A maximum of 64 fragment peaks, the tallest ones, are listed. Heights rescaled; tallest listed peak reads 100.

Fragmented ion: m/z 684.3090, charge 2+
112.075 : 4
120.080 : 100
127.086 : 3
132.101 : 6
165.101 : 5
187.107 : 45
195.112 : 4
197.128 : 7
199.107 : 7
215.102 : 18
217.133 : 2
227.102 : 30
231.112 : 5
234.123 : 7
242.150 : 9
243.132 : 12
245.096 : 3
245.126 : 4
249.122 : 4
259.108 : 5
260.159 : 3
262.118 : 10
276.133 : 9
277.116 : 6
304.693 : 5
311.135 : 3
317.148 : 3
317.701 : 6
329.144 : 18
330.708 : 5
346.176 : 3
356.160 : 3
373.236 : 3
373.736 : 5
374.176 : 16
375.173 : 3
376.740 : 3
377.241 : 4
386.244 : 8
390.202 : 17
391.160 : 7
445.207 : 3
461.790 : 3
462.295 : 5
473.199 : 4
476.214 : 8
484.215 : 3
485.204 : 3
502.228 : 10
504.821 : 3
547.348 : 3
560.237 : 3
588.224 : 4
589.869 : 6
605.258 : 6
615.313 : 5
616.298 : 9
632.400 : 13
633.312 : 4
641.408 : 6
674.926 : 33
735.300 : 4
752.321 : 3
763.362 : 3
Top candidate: no peptide assigned
Precursor neutral mass: 1366.603 Da

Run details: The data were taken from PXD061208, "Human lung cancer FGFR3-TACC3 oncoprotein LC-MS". Sample species: Homo sapiens. Experimental condition: strain: A549; material: cell lysate immunoprecipitate; genotype: FGFR3 overexpression; extract: anti-FLAG immunoprecipitation. The enzyme used for digestion was trypsin. Acquisition: HCD on Orbitrap Exploris 480.